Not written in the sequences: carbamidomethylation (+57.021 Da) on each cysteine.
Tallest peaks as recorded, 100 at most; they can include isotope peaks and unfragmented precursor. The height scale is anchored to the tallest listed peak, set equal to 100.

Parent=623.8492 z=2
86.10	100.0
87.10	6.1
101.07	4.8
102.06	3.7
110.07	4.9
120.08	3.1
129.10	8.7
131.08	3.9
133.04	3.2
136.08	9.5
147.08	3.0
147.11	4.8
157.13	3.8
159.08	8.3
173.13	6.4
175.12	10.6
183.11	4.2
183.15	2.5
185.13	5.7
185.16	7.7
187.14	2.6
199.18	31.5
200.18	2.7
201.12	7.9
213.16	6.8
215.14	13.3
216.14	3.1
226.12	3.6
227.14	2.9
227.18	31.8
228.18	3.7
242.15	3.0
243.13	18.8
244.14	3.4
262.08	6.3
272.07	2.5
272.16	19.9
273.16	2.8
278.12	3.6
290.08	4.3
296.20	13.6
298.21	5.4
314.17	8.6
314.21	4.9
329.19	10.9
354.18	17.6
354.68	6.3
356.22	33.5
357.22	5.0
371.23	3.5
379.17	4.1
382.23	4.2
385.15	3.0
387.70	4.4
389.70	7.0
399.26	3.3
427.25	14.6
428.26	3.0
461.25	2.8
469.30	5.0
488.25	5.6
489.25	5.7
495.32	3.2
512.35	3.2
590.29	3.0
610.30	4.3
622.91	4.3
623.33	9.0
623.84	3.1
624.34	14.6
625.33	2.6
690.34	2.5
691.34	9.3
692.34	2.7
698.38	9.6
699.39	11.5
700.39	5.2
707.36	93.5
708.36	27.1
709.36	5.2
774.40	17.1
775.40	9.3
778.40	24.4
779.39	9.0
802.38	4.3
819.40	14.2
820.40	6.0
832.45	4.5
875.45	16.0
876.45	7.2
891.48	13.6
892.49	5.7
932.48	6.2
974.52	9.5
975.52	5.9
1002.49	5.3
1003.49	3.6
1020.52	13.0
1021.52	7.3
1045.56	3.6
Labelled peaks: 175.12 [y1], 329.19 [y3], 610.30 [y6], 707.36 [y7], 354.18 [y7^2+], 778.40 [y8], 389.70 [y8^2+], 891.48 [y9], 1020.52 [y10], 227.18 [b2], 356.22 [b3], 469.30 [b4], 690.34 [y7-NH3], 199.18 [a2], 157.13 [int. LA-CO], 185.13 [int. LA], 215.14 [int. LE-CO], 226.12 [int. APG], 243.13 [int. LE], 314.17 [int. ELA], 427.25 [int. LELA], 86.10 [immonium L/I], 102.06 [immonium E], 110.07 [immonium H], 87.10 [immonium L/I M+1], 200.18 [a2 M+1], 216.14 [int. LE-CO M+1], 228.18 [b2 M+1], 244.14 [int. LE M+1], 354.68 [y7^2+ M+1], 357.22 [b3 M+1], 428.26 [int. LELA M+1], 708.36 [y7 M+1], 709.36 [y7 M+2], 779.39 [y8 M+1], 892.49 [y9 M+1], 1021.52 [y10 M+1]
Candidate: LLELAPGSHPGR
Reliability: 0.99
Close rivals: none
Modifications: none
Formula: C55H91N17O16
Calculated monoisotopic mass: 1245.6830 Da
Mass error: +0.7 ppm
From protein: Large ribosomal subunit protein uL4 (GL50803_0017547, A8B7H8)
Position in protein: 224-235
Order not fixed by the main ion series: G7-H9, P10-G11

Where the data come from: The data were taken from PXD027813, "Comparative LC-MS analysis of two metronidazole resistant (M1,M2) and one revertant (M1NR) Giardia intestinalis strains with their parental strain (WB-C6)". The sample under study is from Giardia lamblia ATCC 50803. Proteomic comparison of two UV-mutagenesis-derived, in vitro selected metronidazole-resistant Giardia intestinalis lines (M1, M2) and a spontaneous sensitive revertant (M1NR) with their parental line WB-C6, to find changes underlying metronidazole resistance. Four replicates per line were grown without metronidazole; M1 was also grown with 20 µM metronidazole. Recorded for this sample: material: trophozoite cells; medium: TYI-S-33; strain: WB-C6; genotype: parental, metronidazole sensitive. Digestion was done with trypsin. Recorded with HCD fragmentation (instrument: Q Exactive Plus).